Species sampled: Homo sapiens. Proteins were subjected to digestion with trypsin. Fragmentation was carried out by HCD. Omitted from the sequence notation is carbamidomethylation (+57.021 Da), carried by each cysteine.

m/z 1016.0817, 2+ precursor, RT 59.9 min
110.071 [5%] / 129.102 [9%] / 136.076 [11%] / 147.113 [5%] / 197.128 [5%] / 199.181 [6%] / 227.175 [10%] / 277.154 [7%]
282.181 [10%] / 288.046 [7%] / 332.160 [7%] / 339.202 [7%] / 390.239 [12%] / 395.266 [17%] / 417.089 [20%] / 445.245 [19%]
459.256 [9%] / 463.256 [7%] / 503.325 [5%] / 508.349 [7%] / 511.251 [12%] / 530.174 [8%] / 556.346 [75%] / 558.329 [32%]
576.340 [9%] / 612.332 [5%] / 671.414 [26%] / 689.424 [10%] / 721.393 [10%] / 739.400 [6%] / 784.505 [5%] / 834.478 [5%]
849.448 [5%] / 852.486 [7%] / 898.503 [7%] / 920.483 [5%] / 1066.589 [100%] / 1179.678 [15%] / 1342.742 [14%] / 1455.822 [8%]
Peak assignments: 129.102 -> y1-H2O, 136.076 -> Imm-Y, 147.113 -> y1, 199.181 -> a2, 227.175 -> b2, 277.154 -> int LY, 282.181 -> int IPA, 339.202 -> int PLQ, 390.239 -> b3, 445.245 -> int YIPA, 459.256 -> b4-H2O, 463.256 -> int LYSV, 511.251 -> int PAGAVD, 556.346 -> y5, 558.329 -> b5-H2O, 576.340 -> b5, 671.414 -> b6-H2O, 689.424 -> b6, 834.478 -> b7-H2O, 852.486 -> b7, 898.503 -> y9, 1066.589 -> y11, 1179.678 -> y12, 1342.742 -> y13, 1455.822 -> y14
Leading candidate: LLYSVLYIPAGAVDPLQAK (confidence 99%)
Modifications: none | Chemical formula: C97H155N21O26 | Theoretical neutral mass: 2030.1452 Da | Precursor mass error: +1.8 ppm | Intensity explained: 79% | Bond coverage: 9 of 18 | Source protein: Adhesion G-protein coupled receptor V1 (ADGRV1, Q8WXG9) | Protein positions: 553-571 | Precursor neutral mass: 2030.149 Da